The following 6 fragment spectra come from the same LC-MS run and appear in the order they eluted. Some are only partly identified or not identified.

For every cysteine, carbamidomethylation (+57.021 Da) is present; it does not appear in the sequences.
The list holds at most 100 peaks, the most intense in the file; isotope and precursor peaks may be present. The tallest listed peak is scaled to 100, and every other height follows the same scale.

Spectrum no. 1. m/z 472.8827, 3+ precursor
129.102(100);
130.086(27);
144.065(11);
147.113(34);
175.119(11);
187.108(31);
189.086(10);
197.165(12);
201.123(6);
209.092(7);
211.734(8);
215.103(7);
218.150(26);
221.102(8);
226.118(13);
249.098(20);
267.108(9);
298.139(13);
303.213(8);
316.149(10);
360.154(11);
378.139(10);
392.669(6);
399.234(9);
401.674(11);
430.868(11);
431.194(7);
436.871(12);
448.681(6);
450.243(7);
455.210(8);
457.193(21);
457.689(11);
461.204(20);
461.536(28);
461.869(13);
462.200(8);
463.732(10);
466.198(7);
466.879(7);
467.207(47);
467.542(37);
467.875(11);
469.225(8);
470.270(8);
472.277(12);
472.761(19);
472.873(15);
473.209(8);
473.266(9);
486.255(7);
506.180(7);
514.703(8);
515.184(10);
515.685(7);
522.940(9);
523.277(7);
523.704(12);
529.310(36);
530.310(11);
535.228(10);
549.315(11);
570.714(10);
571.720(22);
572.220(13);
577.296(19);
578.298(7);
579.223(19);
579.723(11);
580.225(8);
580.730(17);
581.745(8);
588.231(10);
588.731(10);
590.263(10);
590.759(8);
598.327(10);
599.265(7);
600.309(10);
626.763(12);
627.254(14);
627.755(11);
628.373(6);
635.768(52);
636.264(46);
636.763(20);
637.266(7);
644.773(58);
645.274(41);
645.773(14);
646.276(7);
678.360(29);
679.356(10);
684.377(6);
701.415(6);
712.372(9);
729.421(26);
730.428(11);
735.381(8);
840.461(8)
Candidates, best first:
1. KLEDECSELKK and a calcium ion in place of two protons (+37.947 Da), position not fixed by the fragments [90%]
Peak annotations: 129.102 (y1-H2O) | 644.773 (y10^2+) | 635.768 (b10^2+) | 467.207 (prec-NH3^3+) | 636.264 (b10^2+ M+1) | 645.274 (y10^2+ M+1) | 467.542 (prec-NH3^3+ M+1) | 147.113 (y1) | 130.086 (y1-NH3) | 571.720 (b9^2+) | 457.193 (y7-H2O^2+) | 636.763 (b10^2+ M+2) | 579.223 (y9-H2O^2+) | 627.254 (b10-NH3^2+) | 645.773 (y10^2+ M+2) | 572.220 (b9^2+ M+1) | 626.763 (b10-H2O^2+) | 467.875 (prec-NH3^3+ M+2) | 401.674 (y6^2+) | 579.723 (y9-H2O^2+ M+1) | 627.755 (b10-NH3^2+ M+1) | 588.231 (y9^2+) | 588.731 (y9^2+ M+1) | 469.225 (b4-NH3) | 580.225 (y9-H2O^2+ M+2) | 514.703 (y8-H2O^2+) | 466.879 (prec-H2O^3+) | 646.276 (y10^2+ M+3) | 466.198 (y7^2+) | 486.255 (b4) | 637.266 (b10^2+ M+3) | 392.669 (y6-H2O^2+)

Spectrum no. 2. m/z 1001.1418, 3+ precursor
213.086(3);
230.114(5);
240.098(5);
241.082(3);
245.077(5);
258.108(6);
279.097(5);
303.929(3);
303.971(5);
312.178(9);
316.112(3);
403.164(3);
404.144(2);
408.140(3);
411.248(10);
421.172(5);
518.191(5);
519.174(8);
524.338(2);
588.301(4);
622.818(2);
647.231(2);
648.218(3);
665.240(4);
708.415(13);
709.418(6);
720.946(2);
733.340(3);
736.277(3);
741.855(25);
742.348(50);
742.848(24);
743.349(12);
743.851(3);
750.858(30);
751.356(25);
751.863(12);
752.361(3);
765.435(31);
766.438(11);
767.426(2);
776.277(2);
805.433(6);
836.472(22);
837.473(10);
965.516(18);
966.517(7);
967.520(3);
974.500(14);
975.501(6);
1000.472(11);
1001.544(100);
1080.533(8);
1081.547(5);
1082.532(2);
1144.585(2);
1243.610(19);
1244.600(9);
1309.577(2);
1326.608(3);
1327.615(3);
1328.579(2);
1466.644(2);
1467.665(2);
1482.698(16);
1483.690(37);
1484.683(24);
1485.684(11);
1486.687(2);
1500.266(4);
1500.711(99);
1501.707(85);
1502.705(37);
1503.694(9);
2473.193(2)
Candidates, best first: no peptide assigned

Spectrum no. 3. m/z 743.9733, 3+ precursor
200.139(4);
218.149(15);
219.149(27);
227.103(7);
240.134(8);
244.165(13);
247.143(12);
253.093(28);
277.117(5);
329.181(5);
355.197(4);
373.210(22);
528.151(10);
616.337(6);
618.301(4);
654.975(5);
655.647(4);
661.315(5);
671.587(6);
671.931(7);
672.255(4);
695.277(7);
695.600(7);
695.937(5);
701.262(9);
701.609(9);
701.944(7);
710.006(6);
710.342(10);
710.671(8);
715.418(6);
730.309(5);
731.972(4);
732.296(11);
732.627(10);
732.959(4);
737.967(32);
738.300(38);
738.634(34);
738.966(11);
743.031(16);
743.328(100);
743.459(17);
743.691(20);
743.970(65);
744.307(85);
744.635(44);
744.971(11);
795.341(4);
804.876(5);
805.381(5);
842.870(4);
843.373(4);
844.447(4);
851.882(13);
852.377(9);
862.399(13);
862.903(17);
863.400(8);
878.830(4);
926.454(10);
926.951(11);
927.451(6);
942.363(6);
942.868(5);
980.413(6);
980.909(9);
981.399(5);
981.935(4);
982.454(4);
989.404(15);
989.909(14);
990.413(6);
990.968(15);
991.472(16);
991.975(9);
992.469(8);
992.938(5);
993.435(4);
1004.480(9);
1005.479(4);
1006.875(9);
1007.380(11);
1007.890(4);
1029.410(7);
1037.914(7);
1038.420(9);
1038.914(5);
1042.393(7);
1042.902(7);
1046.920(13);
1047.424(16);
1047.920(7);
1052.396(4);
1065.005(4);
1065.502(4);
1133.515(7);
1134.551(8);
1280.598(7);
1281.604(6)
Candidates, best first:
1. HDCDLLREQYEEEQEAK + a calcium ion in place of two protons (+37.947 Da) (site open) [90%]
Peak annotations: 744.307 (prec^3+ M+1) | 743.970 (prec^3+) | 744.635 (prec^3+ M+2) | 738.300 (prec-H2O^3+ M+1) | 738.634 (prec-H2O^3+ M+2) | 737.967 (prec-H2O^3+) | 253.093 (b2) | 1047.424 (y16^2+ M+1) | 989.404 (y15^2+) | 218.149 (y2) | 989.909 (y15^2+ M+1) | 1046.920 (y16^2+) | 851.882 (y13^2+) | 744.971 (prec^3+ M+3) | 1007.380 (b15^2+ M+1) | 738.966 (prec-H2O^3+ M+3) | 528.151 (b4) | 980.909 (y15-NH3^2+) | 1038.420 (y16-H2O^2+ M+1) | 852.377 (y13^2+ M+1) | 1006.875 (b15^2+) | 1037.914 (y16-H2O^2+) | 1042.393 (b16^2+) | 1042.902 (b16^2+ M+1) | 1047.920 (y16^2+ M+2) | 990.413 (y15^2+ M+2) | 942.363 (b14^2+) | 980.413 (y15-H2O^2+) | 1038.914 (y16-H2O^2+ M+2) | 730.309 (b11^2+) | 329.181 (y3-H2O) | 942.868 (b14^2+ M+1) | 1007.890 (b15^2+ M+2) | 200.139 (y2-H2O) | 795.341 (y12^2+) | 843.373 (y13-H2O^2+ M+1) | 842.870 (y13-H2O^2+)

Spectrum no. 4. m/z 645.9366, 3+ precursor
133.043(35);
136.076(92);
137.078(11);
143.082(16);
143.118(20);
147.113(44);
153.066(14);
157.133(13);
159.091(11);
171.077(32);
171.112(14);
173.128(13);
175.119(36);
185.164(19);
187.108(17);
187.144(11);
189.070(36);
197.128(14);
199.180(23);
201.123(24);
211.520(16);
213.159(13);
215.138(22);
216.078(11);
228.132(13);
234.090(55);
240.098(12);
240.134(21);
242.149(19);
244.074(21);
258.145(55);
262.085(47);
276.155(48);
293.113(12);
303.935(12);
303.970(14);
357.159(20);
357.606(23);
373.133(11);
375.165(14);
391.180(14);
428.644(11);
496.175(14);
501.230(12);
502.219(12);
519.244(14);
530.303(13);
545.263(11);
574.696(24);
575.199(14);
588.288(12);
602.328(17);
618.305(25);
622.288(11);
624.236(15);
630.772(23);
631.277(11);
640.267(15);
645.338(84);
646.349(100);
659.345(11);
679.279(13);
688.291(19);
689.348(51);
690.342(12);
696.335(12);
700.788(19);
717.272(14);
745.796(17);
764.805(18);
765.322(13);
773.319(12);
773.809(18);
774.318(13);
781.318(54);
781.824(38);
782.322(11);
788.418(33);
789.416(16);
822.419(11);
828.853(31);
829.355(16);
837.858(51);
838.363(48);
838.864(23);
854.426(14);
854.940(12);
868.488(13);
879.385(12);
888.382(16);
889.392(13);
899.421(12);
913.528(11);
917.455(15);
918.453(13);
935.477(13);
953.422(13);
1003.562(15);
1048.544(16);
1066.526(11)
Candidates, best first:
1. CTLADDAAYEVAVQDEK with a calcium ion in place of two protons (+37.947 Da) (unlocalised) [90%]
Protein match: Myosin-binding protein C, fast-type (Mybpc2, Q5XKE0); Taxon: Mus musculus
Peak annotations: 136.076 (immonium Y) | 258.145 (y2-H2O) | 234.090 (a2) | 781.318 (y14^2+) | 837.858 (y15^2+) | 689.348 (y6) | 838.363 (y15^2+ M+1) | 276.155 (y2) | 262.085 (b2) | 147.113 (y1) | 781.824 (y14^2+ M+1) | 133.043 (a1) | 788.418 (y7) | 828.853 (y15-H2O^2+) | 618.305 (y5) | 838.864 (y15^2+ M+2) | 215.138 (internal TL) | 244.074 (b2-H2O) | 143.118 (internal VA-CO) | 357.159 (b3-H2O) | 688.291 (y12^2+) | 745.796 (y13^2+) | 143.082 (internal AA) | 789.416 (y7 M+1) | 829.355 (y15-H2O^2+ M+1) | 888.382 (y16^2+) | 640.267 (prec-NH3^3+) | 917.455 (y8) | 519.244 (y4) | 197.128 (internal TL-H2O) | 171.112 (internal VA) | 375.165 (b3) | 391.180 (y3) | 918.453 (y8 M+1) | 679.279 (y12-H2O^2+) | 228.132 (internal VQ) | 879.385 (y16-H2O^2+) | 293.113 (internal YE) | 501.230 (y4-H2O) | 502.219 (y4-NH3) | 373.133 (internal QDE) | 187.144 (internal TL-CO) | 782.322 (y14^2+ M+2) | 137.078 (immonium Y M+1)

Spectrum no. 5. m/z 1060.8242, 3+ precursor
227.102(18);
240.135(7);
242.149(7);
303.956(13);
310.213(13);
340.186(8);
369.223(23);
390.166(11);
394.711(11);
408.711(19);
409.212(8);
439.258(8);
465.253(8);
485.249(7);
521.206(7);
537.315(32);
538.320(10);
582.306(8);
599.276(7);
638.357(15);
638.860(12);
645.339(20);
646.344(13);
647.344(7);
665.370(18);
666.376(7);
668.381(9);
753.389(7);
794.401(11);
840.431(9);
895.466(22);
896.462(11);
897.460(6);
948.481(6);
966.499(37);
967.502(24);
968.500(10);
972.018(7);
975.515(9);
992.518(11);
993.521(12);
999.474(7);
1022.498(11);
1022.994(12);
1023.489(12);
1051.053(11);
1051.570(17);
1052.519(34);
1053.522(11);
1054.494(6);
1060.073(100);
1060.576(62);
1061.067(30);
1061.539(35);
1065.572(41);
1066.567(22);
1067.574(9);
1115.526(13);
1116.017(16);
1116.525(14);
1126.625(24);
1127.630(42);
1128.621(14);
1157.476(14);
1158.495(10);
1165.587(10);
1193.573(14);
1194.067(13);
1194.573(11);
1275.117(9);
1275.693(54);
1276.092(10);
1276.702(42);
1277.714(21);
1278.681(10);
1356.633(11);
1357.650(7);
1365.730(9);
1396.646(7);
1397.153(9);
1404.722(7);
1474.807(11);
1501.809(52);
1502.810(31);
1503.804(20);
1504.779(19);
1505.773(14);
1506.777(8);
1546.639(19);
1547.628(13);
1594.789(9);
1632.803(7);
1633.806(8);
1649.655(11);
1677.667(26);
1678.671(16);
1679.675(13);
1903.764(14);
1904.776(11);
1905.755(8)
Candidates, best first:
1. VSAENEYGVGEPYEMPEPIVATEQPAPPR + an aluminium ion in place of three protons (+23.958 Da) (site open) [40%]
2. something unlisted [60%]
Peak annotations: 1275.693 (y12) | 1501.809 (y14) | 1276.702 (y12 M+1) | 1065.572 (y10) | 966.499 (y9) | 537.315 (y5) | 1502.810 (y14 M+1) | 967.502 (y9 M+1) | 369.223 (y3) | 1066.567 (y10 M+1) | 895.466 (y8) | 1277.714 (y12 M+2) | 1503.804 (y14 M+2) | 665.370 (y6) | 638.357 (y12^2+) | 310.213 (internal PIV) | 638.860 (y12^2+ M+1) | 896.462 (y8 M+1) | 390.166 (internal EPY) | 794.401 (y7) | 968.500 (y9 M+2) | 1276.092 (y23^2+) | 538.320 (y5 M+1) | 1067.574 (y10 M+2) | 439.258 (internal EPIV) | 340.186 (internal EPI) | 1905.755 (b17) | 1404.722 (y13) | 240.135 (b3-H2O) | 666.376 (y6 M+1) | 948.481 (y9-H2O) | 897.460 (y8 M+2)

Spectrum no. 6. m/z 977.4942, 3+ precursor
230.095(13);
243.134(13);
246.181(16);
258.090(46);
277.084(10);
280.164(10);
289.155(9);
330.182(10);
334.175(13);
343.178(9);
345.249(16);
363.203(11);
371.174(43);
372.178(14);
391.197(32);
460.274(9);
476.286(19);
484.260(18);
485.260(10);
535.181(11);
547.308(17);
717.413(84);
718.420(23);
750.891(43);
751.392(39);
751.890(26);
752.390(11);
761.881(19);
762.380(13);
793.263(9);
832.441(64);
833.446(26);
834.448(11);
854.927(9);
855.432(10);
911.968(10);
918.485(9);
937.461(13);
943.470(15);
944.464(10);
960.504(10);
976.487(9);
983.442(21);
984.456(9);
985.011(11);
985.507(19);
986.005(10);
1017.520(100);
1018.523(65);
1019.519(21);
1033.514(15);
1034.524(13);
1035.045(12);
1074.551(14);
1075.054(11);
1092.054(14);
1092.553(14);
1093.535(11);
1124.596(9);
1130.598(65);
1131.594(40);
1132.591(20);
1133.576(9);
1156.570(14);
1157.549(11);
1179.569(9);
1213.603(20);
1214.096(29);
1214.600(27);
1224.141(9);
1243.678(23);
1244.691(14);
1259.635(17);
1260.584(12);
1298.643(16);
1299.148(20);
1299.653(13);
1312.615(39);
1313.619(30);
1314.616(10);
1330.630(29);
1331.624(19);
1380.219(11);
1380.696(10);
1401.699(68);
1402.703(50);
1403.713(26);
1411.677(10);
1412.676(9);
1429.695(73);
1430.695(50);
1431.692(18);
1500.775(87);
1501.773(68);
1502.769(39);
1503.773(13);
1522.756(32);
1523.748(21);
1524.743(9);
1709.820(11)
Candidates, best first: unassigned

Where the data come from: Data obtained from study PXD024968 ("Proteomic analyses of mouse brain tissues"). Sample origin: Mus musculus. Protein digestion was performed with trypsin. The measurements used Q Exactive HF as the mass spectrometer and HCD for fragmentation.